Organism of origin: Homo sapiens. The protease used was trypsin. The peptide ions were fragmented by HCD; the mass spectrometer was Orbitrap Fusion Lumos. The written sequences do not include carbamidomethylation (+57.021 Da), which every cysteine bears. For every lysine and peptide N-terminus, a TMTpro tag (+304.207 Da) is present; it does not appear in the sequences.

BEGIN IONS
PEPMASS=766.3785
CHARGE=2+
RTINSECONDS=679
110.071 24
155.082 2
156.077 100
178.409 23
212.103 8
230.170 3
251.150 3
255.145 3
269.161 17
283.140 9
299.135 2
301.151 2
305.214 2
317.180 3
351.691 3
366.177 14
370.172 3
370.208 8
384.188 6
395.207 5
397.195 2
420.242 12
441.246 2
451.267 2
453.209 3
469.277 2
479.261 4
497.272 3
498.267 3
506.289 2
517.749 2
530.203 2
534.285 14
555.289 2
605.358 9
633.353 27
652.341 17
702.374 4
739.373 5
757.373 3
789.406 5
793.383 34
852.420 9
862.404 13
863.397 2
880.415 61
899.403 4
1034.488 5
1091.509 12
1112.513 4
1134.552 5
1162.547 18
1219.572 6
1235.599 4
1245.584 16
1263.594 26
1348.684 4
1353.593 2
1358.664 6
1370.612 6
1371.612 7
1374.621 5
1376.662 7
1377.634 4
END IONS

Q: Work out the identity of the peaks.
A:
156.077	y1 +H
269.161	y2 +I
370.208	y3 +T
441.246	y4 +A
498.267	y5 +G
555.289	y6 +G
652.341	y7 +P
739.373	y8 +S
899.403	y9 +C
1112.513	y11 +NV
420.242	b1 +D
534.285	b2 +N
633.353	b3 +V
793.383	b4 +C
880.415	b5 +S
1034.488	b7 +PG
1091.509	b8 +G
1162.547	b9 +A
1263.594	b10 +T
251.150	y2-H2O
862.404	b5-H2O
863.397	b5-NH3
1245.584	b10-H2O
1358.664	b11-H2O
506.289	a2
605.358	a3
852.420	a5
1134.552	a9
1235.599	a10
757.373	precursor-H2O 2+
155.082	int. PG
212.103	int. PGG
283.140	int. PGGA
299.135	int. SPGG
384.188	int. PGGAT
497.272	int. PGGATI
110.071	Imm-H
305.214	cleaved tag

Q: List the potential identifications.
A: DNVCSPGGATIH
Estimated confidence: near certain